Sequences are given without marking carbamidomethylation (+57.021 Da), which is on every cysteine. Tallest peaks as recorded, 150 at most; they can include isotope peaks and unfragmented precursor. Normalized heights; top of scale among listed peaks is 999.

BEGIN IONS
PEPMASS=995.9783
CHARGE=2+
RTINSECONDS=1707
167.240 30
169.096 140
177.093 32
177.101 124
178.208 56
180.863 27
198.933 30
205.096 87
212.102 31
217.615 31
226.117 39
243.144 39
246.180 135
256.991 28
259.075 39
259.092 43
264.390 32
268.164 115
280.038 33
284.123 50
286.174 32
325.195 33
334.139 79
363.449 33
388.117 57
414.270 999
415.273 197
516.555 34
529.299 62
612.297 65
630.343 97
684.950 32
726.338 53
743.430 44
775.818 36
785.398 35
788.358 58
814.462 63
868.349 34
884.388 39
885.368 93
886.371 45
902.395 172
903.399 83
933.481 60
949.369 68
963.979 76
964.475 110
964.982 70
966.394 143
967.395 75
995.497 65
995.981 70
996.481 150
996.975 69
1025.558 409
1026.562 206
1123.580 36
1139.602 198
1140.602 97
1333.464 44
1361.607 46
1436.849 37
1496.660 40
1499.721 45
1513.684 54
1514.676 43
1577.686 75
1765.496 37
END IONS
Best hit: GFEEM(ox)NKNPNALTDPAVK (confidence 99%)
PTMs: oxidation on M5; Monoisotopic mass: 1989.9466 Da; Error: -2.3 ppm; Species: Flavobacterium johnsoniae; Measured neutral mass: 1989.942 Da; Order not fixed by the main ion series: G1-F2, E4-K7, P9-N10, P15-A16, V17-K18
Peak identities:
414.270: y4
1025.558: y10
1026.562: y10 M+1
1139.602: y11
415.273: y4 M+1
902.395: b8-CH4SO
996.481: prec 2+ M+1
966.394: b8
169.096: int(PA)
246.180: y2
177.101: a2
268.164: int(PAV)
964.475: prec-CH4SO 2+ M+1
1140.602: y11 M+1
630.343: y6
205.096: b2
903.399: b8-CH4SO M+1
334.139: b3
963.979: prec-CH4SO 2+
1577.686: b14
967.395: b8 M+1
964.982: prec-CH4SO 2+ M+2
995.981: prec 2+
996.975: prec 2+ M+2
949.369: b8-NH3
612.297: int(PNALTD)
814.462: y8
529.299: y5
788.358: b7-CH4SO
1513.684: b14-CH4SO
284.123: int(DPA)
1361.607: b12
743.430: y7
1514.676: b14-CH4SO M+1
259.092: int(EE)
243.144: int(NK)
286.174: int(ALT)
212.102: int(NP)

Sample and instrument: Organism(s): Flavobacterium johnsoniae UW101. Peptides were produced with trypsin as the protease. Measurements were performed with Orbitrap Fusion Lumos as the instrument.